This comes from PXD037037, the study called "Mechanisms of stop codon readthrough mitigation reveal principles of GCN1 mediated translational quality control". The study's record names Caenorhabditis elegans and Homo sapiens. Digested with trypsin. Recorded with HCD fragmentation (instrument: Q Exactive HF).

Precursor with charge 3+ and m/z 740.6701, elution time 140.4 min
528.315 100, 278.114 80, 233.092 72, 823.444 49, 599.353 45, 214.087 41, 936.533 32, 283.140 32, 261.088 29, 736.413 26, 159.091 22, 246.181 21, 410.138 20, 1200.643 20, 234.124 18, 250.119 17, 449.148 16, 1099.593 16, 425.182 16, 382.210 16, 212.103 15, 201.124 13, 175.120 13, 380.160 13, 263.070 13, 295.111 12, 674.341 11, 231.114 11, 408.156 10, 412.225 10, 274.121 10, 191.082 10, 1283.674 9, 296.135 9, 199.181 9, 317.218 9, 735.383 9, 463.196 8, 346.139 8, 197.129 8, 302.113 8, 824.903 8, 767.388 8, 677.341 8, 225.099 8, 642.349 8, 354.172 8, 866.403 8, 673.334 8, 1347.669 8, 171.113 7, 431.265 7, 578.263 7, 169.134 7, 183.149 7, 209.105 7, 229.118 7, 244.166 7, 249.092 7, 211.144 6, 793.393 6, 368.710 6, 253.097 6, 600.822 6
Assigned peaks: y2 +VK = 246.181 | y3 +A = 317.218 | y4 +N = 431.265 | y5 +P = 528.315 | y6 +A = 599.353 | y7 +H = 736.413 | y7(2+) = 368.710 | y8 +S = 823.444 | y8(2+) = 412.225 | y9 +L = 936.533 | y10 +Y = 1099.593 | y11 +T = 1200.643 | y11(2+) = 600.822 | y12 +M[Oxidation] = 1347.669 | y12(2+) = 674.341 | y13(2+) +W = 767.388 | y14(2+) +D = 824.903 | b2 +YN = 278.114 | b3 +F = 425.182 | y12-CH4SO = 1283.674 | y13-CH4SO(2+) = 735.383 | b2-NH3 = 261.088 | b3-NH3 = 408.156 | a2 = 250.119 | int(AV) = 171.113 | int(LS) = 201.124 | int(HA) = 209.105 | int(PN) = 212.103 | int(SH) = 225.099 | int(M[Oxidation]T) = 249.092 | int(M[Oxidation]D) = 263.070 | int(DW-CO) = 274.121 | int(APN) = 283.140 | int(FM[Oxidation]) = 295.111 | int(SHA) = 296.135 | int(DW) = 302.113 | int(PNAV) = 382.210 | int(FM[Oxidation]D) = 410.138 | int(M[Oxidation]DW) = 449.148 | imm(W) = 159.091
Peptide call: YNFM[Oxidation]DWM[Oxidation]TYLSHAPNAVK
Match confidence: 99%
Precursor error: +3.1 ppm
Backbone bonds with an ion: 15 of 17
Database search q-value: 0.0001
From protein: Peptidase_M13_N domain-containing protein (nep-17, O45569)
Position in protein: 1122-1139
Protein's organism: Caenorhabditis elegans
Measured neutral mass: 2218.988 Da